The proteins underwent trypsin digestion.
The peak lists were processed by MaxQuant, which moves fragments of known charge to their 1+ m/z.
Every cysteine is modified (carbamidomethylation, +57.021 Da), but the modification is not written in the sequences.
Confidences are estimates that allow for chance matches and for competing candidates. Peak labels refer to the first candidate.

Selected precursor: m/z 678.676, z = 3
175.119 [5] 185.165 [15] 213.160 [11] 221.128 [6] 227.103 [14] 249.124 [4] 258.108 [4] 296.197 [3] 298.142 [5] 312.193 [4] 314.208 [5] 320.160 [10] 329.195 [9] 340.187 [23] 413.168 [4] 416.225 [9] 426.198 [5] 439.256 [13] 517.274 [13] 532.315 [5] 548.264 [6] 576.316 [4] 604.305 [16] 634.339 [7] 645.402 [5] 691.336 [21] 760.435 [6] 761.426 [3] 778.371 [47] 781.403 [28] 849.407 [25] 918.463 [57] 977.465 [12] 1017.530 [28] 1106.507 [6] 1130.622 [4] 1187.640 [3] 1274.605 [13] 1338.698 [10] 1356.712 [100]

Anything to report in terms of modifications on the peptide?
No, none.

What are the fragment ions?
175.12 y1 +R, 329.20 y3 +PG, 416.23 y4 +S, 517.27 y5 +T, 604.31 y6 +S, 691.34 y7 +S, 778.37 y8 +S, 849.41 y9 +A, 977.47 y10 +Q, 1106.51 y11 +E, 1274.61 y13 +PA, 213.16 b2 +LV, 314.21 b3 +T, 532.32 b5 +FA, 645.40 b6 +L, 296.20 b3-H2O, 185.17 a2, 298.14 internal-PAE, 320.16 internal-TFA, 413.17 internal-DPAE, 426.20 internal-PAEQ

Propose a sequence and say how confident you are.
LVTFALDPAEQASSSTSPGR (99%)

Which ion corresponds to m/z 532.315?
The peak at m/z 532.315 is assigned to b5, which represents the first 5 residues (LVTFA), charge 1+.

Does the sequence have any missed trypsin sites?
Zero missed sites.